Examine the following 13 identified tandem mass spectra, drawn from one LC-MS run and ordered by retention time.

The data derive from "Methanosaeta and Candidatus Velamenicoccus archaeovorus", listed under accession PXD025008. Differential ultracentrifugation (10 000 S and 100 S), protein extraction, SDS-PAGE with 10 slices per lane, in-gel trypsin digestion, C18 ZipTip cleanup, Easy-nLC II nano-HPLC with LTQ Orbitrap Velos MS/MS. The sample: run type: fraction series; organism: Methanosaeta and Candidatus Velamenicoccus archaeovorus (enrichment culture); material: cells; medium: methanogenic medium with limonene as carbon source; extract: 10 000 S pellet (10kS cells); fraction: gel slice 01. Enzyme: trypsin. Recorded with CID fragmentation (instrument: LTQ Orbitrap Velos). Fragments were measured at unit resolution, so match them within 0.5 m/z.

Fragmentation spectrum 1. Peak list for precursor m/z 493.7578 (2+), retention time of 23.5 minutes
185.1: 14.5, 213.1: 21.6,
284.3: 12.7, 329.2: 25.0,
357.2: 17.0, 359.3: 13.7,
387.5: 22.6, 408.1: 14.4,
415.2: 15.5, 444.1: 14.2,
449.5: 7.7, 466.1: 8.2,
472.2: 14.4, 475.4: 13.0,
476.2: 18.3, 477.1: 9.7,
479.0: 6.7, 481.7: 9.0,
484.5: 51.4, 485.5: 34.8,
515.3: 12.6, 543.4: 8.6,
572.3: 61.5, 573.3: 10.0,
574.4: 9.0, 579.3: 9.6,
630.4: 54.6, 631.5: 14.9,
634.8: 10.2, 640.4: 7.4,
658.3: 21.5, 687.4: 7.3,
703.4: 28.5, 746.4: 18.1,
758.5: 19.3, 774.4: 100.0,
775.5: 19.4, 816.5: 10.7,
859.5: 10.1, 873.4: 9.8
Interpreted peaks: 185.1 is a2, 213.1 is b2, 284.3 is b3, 329.2 is y3, 415.2 is b4, 444.1 is y4, 472.2 is b5, 484.5 is precursor-H2O 2+, 515.3 is y5, 543.4 is b6, 572.3 is y6, 573.3 is y6 isotope, 640.4 is b7-H2O, 658.3 is b7, 703.4 is y7, 774.4 is y8, 775.5 is y8 isotope, 873.4 is y9
Leading candidate: IVAMGADPGR 99%
Mass error: -0.5 ppm
Explained intensity: 57%
Order not fixed by the main ion series: P8-R10

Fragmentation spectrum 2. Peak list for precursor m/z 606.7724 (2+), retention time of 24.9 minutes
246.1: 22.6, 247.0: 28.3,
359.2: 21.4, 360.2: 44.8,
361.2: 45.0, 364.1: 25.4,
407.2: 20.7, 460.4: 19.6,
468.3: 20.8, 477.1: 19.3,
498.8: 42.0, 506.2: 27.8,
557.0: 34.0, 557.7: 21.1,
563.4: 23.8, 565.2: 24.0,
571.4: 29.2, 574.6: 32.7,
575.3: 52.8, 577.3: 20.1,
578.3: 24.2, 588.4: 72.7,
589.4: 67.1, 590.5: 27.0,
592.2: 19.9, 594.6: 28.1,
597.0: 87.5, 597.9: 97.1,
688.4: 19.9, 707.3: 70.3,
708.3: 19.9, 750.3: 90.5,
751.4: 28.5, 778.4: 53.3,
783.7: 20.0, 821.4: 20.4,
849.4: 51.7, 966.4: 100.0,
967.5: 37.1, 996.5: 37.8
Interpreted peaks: 247.0 is b2, 407.2 is a4, 506.2 is b5, 557.7 is y11 2+, 592.2 is y6-H2O, 597.9 is precursor-H2O 2+, 707.3 is y7, 708.3 is y7 isotope, 778.4 is y8, 966.4 is y10, 967.5 is y10 isotope
Leading candidate: VM[+15.9949]GMAPYGDAGK 85%; alternatively TDFVNADSTDK 5%
Another sequence also explains some of the peaks.
Mass error: -1.0 ppm
Explained intensity: 32%
Order not fixed by the main ion series: G3-M4, P6-K12

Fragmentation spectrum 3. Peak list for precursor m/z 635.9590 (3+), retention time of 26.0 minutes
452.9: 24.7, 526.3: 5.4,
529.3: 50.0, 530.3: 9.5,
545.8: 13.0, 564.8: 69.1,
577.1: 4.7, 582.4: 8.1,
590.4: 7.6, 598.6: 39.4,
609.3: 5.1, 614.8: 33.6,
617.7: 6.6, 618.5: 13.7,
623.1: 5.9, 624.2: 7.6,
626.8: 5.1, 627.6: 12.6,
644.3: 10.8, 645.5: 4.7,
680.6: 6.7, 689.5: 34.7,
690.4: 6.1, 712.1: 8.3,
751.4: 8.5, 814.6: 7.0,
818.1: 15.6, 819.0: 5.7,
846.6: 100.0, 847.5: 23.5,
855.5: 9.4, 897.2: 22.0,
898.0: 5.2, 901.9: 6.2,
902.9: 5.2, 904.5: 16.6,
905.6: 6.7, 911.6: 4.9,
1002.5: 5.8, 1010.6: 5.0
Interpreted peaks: 452.9 is y8 2+, 526.3 is y9 2+, 529.3 is y5, 530.3 is y5 isotope, 545.8 is y14 3+, 564.8 is y15 3+, 590.4 is y10 2+, 598.6 is y16 3+, 644.3 is y6, 645.5 is y6 isotope, 689.5 is b12 2+, 712.1 is y12 2+, 818.1 is y14 2+, 846.6 is y15 2+, 855.5 is b8, 897.2 is y16 2+, 904.5 is y8, 905.6 is y8 isotope, 1002.5 is b9
Leading candidate: ITGPDNEKM[+15.9949]PYDPDAAR 99%
Mass error: -1.2 ppm
Explained intensity: 71%
Order not fixed by the main ion series: P4-D5, N6-E7, P10-Y11, P13-R17

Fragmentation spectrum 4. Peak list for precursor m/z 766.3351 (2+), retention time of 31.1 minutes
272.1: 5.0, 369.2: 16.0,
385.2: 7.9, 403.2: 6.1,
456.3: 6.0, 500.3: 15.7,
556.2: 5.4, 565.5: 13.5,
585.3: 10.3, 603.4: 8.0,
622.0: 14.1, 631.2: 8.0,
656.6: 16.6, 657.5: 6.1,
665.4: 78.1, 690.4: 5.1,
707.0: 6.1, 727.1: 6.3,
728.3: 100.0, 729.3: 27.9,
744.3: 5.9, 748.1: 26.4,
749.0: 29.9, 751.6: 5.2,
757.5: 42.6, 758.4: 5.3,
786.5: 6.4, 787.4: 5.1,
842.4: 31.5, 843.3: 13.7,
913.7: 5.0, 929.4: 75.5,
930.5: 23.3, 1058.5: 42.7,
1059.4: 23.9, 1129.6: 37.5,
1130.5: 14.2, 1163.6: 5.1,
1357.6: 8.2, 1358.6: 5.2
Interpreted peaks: 272.1 is b3-H2O, 369.2 is y3, 385.2 is b4-H2O, 403.2 is b4, 456.3 is b5-H2O, 500.3 is y4, 556.2 is y10-H2O 2+, 565.5 is y10 2+, 585.3 is b6-H2O, 603.4 is b6, 622.0 is y11 2+, 631.2 is y5, 665.4 is y12 2+, 690.4 is b7, 728.3 is y6, 729.3 is y6 isotope, 757.5 is precursor-H2O 2+, 786.5 is b8-H2O, 842.4 is y7, 843.3 is y7 isotope, 929.4 is y8, 930.5 is y8 isotope, 1058.5 is y9, 1059.4 is y9 isotope, 1129.6 is y10, 1130.5 is y10 isotope, 1163.6 is b11, 1357.6 is b13, 1358.6 is b13 isotope
Leading candidate: SDSLAESNPMMGHR 99%
Mass error: +0.1 ppm
Explained intensity: 85%
Order not fixed by the main ion series: S1-D2, G12-H13

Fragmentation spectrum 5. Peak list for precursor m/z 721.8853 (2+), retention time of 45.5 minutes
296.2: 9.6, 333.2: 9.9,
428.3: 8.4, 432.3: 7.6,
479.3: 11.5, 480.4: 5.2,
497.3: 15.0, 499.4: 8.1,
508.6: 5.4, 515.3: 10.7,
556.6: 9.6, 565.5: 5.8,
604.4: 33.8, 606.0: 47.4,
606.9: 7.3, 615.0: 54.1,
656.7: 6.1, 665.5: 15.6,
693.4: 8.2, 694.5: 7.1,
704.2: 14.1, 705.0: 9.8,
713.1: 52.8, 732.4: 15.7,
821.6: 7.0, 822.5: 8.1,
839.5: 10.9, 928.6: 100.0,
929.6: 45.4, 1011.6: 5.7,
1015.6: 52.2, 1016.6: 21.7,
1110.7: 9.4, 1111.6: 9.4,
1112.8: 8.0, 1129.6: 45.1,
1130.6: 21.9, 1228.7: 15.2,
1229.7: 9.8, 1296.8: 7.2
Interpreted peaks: 296.2 is b3-H2O, 333.2 is y2, 428.3 is b4, 432.3 is y3, 497.3 is b5-H2O, 499.4 is y9-H2O 2+, 508.6 is y9 2+, 515.3 is b5, 565.5 is y10 2+, 604.4 is y5, 606.0 is y11-H2O 2+, 615.0 is y11 2+, 665.5 is y12 2+, 693.4 is b7-H2O, 713.1 is precursor-H2O 2+, 732.4 is y6, 821.6 is b8-H2O, 822.5 is b8-NH3, 839.5 is b8, 928.6 is y8, 929.6 is y8 isotope, 1011.6 is b10, 1015.6 is y9, 1016.6 is y9 isotope, 1110.7 is b11, 1129.6 is y10, 1130.6 is y10 isotope, 1228.7 is y11, 1229.7 is y11 isotope, 1296.8 is b12
Leading candidate: ITVNSPVQGDVWK 99%
Mass error: -0.3 ppm
Explained intensity: 88%
Order not fixed by the main ion series: P6-V7, G9-D10

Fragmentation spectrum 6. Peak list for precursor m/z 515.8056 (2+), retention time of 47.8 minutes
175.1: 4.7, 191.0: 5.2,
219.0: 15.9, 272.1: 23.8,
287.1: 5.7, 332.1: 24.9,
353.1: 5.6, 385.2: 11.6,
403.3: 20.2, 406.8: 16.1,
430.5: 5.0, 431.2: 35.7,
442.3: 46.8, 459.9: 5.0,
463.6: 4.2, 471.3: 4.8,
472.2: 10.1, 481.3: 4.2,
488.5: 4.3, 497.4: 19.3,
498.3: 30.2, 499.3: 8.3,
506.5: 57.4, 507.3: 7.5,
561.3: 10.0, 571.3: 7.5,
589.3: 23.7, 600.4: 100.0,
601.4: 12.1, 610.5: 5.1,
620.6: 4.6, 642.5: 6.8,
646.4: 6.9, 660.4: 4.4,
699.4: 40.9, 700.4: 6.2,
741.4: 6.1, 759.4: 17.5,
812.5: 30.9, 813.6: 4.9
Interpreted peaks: 175.1 is y1, 191.0 is a2, 219.0 is b2, 272.1 is y2, 332.1 is b3, 385.2 is y3, 403.3 is a4, 406.8 is y8 2+, 431.2 is b4, 442.3 is y4, 506.5 is precursor-H2O 2+, 561.3 is a6, 571.3 is b6-H2O, 589.3 is b6, 600.4 is y6, 601.4 is y6 isotope, 646.4 is b7, 699.4 is y7, 700.4 is y7 isotope, 741.4 is b8-H2O, 759.4 is b8, 812.5 is y8, 813.6 is y8 isotope
Leading candidate: FALVSAGLPR 99%
Mass error: -0.5 ppm
Explained intensity: 80%
Order not fixed by the main ion series: F1-A2, S5-A6

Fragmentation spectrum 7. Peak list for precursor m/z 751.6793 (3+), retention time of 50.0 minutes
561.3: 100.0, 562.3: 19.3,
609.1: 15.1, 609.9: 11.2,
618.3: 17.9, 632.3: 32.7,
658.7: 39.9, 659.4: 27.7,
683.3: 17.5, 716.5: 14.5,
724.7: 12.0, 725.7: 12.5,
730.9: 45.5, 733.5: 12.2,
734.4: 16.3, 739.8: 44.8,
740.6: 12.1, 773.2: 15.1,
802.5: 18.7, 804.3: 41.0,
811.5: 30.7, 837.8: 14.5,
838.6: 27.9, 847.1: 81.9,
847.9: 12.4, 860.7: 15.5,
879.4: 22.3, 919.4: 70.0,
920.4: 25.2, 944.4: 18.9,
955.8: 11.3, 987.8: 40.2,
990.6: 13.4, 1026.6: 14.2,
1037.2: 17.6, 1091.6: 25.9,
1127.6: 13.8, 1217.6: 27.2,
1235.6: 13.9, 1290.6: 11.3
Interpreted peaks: 561.3 is y5, 562.3 is y5 isotope, 618.3 is b12 2+, 632.3 is y6, 658.7 is b13-H2O 2+, 716.5 is b14-H2O 2+, 773.2 is b7, 802.5 is b16-H2O 2+, 804.3 is y8, 811.5 is b16 2+, 837.8 is b17-H2O 2+, 847.1 is b17 2+, 919.4 is y9, 920.4 is y9 isotope, 944.4 is b9, 1091.6 is b10, 1235.6 is b12
Leading candidate: YPLVDGQGNFGSVDGDAPAAM[+15.9949]R 90%
Mass error: -0.3 ppm
Explained intensity: 56%
Order not fixed by the main ion series: Y1-Q7, G8-N9, G11-S12, G15-D16, P18-R22

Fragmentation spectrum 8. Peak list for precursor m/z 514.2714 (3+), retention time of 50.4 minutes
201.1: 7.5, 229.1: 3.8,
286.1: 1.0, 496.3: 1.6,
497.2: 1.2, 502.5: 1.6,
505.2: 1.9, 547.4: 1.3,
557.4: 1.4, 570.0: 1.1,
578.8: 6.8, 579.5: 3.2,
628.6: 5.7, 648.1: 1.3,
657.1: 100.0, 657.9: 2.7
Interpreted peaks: 201.1 is a2, 229.1 is b2, 578.8 is y10 2+, 628.6 is y11 2+, 657.1 is y12 2+
Leading candidate: DLGVELHETPVGFK 90%
Mass error: -0.6 ppm
Explained intensity: 87%
Order not fixed by the main ion series: D1-L2, E5-K14

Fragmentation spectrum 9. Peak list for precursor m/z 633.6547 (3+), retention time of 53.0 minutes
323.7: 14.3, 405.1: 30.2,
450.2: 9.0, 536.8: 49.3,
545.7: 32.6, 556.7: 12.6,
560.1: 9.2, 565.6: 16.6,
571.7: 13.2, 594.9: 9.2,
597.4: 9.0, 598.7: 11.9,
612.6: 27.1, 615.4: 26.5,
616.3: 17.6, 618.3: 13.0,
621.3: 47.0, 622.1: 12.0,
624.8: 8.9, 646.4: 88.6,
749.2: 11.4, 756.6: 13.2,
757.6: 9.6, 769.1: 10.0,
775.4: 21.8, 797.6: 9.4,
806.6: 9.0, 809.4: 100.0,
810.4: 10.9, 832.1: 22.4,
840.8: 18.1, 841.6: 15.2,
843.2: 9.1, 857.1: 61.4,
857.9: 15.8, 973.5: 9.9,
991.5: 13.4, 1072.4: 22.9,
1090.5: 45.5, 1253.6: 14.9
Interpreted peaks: 323.7 is y6 2+, 405.1 is y7 2+, 450.2 is y4, 536.8 is b10-H2O 2+, 545.7 is b10 2+, 612.6 is y11 2+, 618.3 is b11-H2O 2+, 646.4 is y6, 769.1 is b14 2+, 775.4 is b7, 809.4 is y7, 810.4 is y7 isotope, 973.5 is b9-H2O, 991.5 is b9, 1090.5 is b10, 1253.6 is b11
Leading candidate: ALYEQAVDTVYPVSSTR 90%
Mass error: +0.1 ppm
Explained intensity: 54%
Order not fixed by the main ion series: A1-A6, D8-T9, P12-V13, S15-R17

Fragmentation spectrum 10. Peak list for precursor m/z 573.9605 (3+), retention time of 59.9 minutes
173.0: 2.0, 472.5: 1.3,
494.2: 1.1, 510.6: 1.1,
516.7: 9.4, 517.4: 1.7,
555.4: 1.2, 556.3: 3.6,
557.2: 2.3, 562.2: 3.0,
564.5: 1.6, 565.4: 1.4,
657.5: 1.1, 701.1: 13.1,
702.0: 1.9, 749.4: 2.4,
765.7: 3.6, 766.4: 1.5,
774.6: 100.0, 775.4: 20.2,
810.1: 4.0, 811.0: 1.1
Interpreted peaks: 516.7 is y13 3+, 701.1 is y12 2+, 749.4 is y6, 774.6 is y13 2+, 810.1 is y14 2+
Leading candidate: TAFGQHDTLDNLLFK 90%
Mass error: -1.8 ppm
Explained intensity: 72%
Order not fixed by the main ion series: G4-L9, D10-K15

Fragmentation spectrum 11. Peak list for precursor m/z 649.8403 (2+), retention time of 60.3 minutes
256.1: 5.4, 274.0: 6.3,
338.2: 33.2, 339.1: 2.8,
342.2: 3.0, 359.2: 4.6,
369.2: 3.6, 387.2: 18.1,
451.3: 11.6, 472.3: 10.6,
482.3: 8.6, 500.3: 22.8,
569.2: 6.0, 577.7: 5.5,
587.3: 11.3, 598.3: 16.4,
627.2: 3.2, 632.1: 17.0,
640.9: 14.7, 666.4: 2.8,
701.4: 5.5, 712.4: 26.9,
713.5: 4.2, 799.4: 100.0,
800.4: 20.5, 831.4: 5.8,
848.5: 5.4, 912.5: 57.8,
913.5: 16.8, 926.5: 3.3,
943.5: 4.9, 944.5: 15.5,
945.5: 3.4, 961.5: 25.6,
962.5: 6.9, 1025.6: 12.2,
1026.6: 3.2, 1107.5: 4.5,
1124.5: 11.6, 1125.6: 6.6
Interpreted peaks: 256.1 is b3-H2O, 274.0 is b3, 338.2 is y2, 359.2 is a4, 369.2 is b4-H2O, 387.2 is b4, 451.3 is y3, 472.3 is a5, 482.3 is b5-H2O, 500.3 is b5, 569.2 is b6-H2O, 587.3 is b6, 598.3 is y4, 640.9 is precursor-H2O 2+, 701.4 is b7, 712.4 is y5, 713.5 is y5 isotope, 799.4 is y6, 800.4 is y6 isotope, 831.4 is b8-NH3, 848.5 is b8, 912.5 is y7, 913.5 is y7 isotope, 943.5 is b9-H2O, 944.5 is b9-NH3, 945.5 is b9-NH3 isotope, 961.5 is b9, 962.5 is b9 isotope, 1025.6 is y8, 1026.6 is y8 isotope, 1107.5 is b10-NH3, 1124.5 is b10, 1125.6 is b10 isotope
Leading candidate: GSEIISNFLYR 99%
Mass error: -0.5 ppm
Explained intensity: 93%
Order not fixed by the main ion series: G1-E3

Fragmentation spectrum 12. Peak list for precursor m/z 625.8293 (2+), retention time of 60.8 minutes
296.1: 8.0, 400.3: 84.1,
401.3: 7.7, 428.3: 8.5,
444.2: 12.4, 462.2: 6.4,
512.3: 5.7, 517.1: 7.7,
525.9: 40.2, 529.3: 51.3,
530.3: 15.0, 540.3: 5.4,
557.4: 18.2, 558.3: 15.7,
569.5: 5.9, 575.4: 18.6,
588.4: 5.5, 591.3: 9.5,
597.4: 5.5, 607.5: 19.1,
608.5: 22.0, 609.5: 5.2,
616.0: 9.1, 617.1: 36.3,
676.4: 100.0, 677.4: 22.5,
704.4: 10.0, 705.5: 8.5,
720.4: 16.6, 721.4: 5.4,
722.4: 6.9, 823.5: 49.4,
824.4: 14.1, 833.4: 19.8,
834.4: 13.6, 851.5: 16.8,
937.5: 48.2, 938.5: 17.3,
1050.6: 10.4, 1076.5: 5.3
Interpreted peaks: 296.1 is b3-H2O, 400.3 is y3, 401.3 is y3 isotope, 428.3 is b4, 512.3 is y4-NH3, 525.9 is y8 2+, 529.3 is y4, 530.3 is y4 isotope, 557.4 is b5-H2O, 569.5 is y9 2+, 575.4 is b5, 617.1 is precursor-H2O 2+, 676.4 is y5, 677.4 is y5 isotope, 704.4 is b6-H2O, 722.4 is b6, 823.5 is y6, 824.4 is y6 isotope, 851.5 is b7, 937.5 is y7, 938.5 is y7 isotope, 1050.6 is y8, 1076.5 is b9
Leading candidate: LSINFFEPQR 99%
Mass error: -1.2 ppm
Explained intensity: 76%
Order not fixed by the main ion series: P8-Q9

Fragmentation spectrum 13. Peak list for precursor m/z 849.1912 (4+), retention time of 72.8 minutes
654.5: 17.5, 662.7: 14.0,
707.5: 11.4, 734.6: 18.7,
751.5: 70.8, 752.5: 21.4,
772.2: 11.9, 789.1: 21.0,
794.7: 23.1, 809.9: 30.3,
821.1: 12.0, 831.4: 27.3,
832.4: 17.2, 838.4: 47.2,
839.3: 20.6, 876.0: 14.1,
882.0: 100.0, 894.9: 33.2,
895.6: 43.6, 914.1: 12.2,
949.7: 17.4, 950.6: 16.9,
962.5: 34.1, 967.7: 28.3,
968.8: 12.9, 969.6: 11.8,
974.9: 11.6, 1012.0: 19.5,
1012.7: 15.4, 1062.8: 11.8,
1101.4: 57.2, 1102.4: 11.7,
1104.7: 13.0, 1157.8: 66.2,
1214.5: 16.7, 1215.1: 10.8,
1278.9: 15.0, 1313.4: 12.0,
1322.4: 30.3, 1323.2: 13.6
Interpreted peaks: 654.5 is y6, 707.5 is b12 2+, 734.6 is y7-NH3 or b19 3+, 751.5 is y7, 752.5 is y7 isotope, 789.1 is b13 2+, 809.9 is b21 3+, 838.4 is y8, 839.3 is y8 isotope, 882.0 is b23 3+, 894.9 is b15 2+, 949.7 is b8-H2O or y9-H2O, 967.7 is y9 or b8, 1101.4 is b19 2+, 1157.8 is b20 2+, 1214.5 is y22 2+ or b21 2+, 1278.9 is b22 2+, 1313.4 is b23-H2O 2+, 1322.4 is b23 2+
Leading candidate: DKEPIREVSDEDYVLPSIDLLESPPPVSVR 90%
Mass error: +0.2 ppm
Explained intensity: 64%
Order not fixed by the main ion series: D1-D12, V14-L15, P16-D19, P25-R30